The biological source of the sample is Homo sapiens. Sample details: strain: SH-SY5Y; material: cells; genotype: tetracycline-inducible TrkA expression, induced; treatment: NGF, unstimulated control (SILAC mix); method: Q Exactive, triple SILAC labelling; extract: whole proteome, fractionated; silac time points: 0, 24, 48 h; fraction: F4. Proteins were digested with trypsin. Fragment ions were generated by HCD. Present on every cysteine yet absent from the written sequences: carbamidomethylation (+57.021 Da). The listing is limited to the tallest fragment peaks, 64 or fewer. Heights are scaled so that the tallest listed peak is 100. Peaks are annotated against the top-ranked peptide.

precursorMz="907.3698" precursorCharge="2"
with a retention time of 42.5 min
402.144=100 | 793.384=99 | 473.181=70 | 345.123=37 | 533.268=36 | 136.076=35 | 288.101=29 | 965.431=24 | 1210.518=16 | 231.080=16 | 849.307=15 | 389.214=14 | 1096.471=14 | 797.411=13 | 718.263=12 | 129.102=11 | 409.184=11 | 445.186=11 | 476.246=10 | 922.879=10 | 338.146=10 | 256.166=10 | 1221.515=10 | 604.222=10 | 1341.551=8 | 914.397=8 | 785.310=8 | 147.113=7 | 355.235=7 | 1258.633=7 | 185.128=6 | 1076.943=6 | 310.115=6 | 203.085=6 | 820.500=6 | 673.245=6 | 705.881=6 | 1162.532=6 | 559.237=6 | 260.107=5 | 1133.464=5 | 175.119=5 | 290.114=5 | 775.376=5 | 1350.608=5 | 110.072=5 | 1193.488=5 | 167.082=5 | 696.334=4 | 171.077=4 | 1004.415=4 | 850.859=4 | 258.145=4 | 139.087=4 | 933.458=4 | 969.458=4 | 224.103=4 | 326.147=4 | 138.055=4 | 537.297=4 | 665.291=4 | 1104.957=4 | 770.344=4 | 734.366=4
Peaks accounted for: 147.113 (y1) | 389.214 (y4) | 476.246 (y5) | 533.268 (y6) | 696.334 (y7) | 793.384 (y8) | 965.431 (y10) | 1096.471 (y11) | 1210.518 (y12) | 1341.551 (y13) | 231.080 (b2) | 288.101 (b3) | 345.123 (b4) | 402.144 (b5) | 473.181 (b6) | 604.222 (b7) | 718.263 (b8) | 849.307 (b9) | 129.102 (y1-H2O) | 258.145 (y2-NH3) | 775.376 (y8-H2O) | 1193.488 (y12-NH3) | 203.085 (a2) | 260.107 (a3) | 445.186 (a6) | 136.076 (Y immonium)
Proposed peptide: [+42.0106]-MGGGGAMNMGDPYGSGGQK 99%
Modified residues: acetylation on the N-terminus
Mass error: +1.2 ppm
Explained intensity: 73%
Cleavages seen: 14 of 18
Source protein: Splicing factor, proline- and glutamine-rich (SFPQ, P23246)
Protein positions: 612-630
Observed mass: 1812.725 Da